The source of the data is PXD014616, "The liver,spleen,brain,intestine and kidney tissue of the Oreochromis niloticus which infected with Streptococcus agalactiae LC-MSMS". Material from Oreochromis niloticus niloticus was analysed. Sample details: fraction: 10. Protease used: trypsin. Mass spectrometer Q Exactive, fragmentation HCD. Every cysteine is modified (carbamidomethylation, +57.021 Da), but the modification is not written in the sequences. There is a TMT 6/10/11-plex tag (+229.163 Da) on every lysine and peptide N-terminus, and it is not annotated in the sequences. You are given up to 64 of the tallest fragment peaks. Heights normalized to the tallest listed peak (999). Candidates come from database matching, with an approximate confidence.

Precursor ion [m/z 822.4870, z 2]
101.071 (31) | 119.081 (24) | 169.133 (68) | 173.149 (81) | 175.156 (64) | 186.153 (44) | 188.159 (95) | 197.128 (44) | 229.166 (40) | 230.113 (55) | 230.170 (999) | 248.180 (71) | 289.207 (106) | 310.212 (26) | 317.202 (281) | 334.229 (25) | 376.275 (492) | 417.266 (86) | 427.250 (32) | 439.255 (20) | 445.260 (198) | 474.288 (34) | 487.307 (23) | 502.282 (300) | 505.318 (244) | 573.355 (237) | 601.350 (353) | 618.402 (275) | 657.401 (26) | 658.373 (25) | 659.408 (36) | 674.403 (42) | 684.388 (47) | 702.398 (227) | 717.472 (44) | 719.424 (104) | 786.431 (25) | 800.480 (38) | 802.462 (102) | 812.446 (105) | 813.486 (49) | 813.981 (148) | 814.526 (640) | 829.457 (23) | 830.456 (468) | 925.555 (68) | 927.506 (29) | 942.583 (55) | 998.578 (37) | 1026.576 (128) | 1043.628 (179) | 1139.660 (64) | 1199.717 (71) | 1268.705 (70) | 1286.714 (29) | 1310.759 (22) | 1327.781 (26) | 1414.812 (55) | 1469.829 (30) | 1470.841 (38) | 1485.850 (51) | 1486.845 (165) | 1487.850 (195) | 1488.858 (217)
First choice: SQGVTQPVLEK (secure, 99%)
Modified residues: only the fixed ones | Intensity explained: 81% | Cleavages seen: 10 of 10 | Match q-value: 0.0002 | Species: Oreochromis niloticus | Neutral mass: 1642.959 Da
Interpreted peaks: y1 (376.275) | y2 (505.318) | y3 (618.402) | y4 (717.472) | y5 (814.526) | y6 (942.583) | y7 (1043.628) | y9 (1199.717) | y10 (1327.781) | b1 (317.202) | b2 (445.260) | b3 (502.282) | b4 (601.350) | b5 (702.398) | b6 (830.456) | b7 (927.506) | b8 (1026.576) | b9 (1139.660) | b10 (1268.705) | y2-18 (487.307) | y6-17 (925.555) | y10-17 (1310.759) | b2-18 (427.250) | b5-18 (684.388) | b6-18 (812.446) | a1 (289.207) | a2 (417.266) | a3 (474.288) | a4 (573.355) | a5 (674.403) | a6 (802.462) | a8 (998.578) | parent-18^2 (813.486) | parent-17^2 (813.981) | PV-28 internal (169.133) | PV internal (197.128) | TQ internal (230.113) | PVL internal (310.212) | PVLE internal (439.255) | immonium Q (101.071) | intact tag (230.170)